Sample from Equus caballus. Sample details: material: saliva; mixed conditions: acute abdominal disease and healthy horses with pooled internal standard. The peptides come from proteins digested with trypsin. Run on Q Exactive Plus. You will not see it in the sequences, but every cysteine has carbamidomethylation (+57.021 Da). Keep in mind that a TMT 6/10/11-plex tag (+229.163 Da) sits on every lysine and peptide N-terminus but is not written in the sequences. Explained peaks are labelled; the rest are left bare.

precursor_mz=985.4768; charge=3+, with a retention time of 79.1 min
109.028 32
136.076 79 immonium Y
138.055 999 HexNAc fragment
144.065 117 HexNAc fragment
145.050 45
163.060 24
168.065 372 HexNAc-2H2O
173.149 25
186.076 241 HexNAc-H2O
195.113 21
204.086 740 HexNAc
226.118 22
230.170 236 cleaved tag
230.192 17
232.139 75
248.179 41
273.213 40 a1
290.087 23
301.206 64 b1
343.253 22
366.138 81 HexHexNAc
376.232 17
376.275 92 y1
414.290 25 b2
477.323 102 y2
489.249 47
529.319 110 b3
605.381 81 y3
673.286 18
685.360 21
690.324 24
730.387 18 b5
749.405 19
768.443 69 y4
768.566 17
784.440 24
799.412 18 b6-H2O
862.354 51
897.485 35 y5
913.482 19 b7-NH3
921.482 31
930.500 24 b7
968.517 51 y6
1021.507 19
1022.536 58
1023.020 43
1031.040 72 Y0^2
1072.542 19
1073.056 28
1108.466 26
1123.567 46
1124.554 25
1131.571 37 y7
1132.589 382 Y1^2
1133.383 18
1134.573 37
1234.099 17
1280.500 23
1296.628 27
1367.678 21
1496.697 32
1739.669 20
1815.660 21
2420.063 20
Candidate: ALDN[Glycan:HexNAc2Hex3]SSLYAEYQTK via the M+1 peak
Estimated confidence: 90%
Alternatives: -
PTMs: an N-glycan of composition HexNAc2Hex3 on N4
Calculated mass: 2952.4004 Da
Stretches of unproven order: N4-S5, S6-L7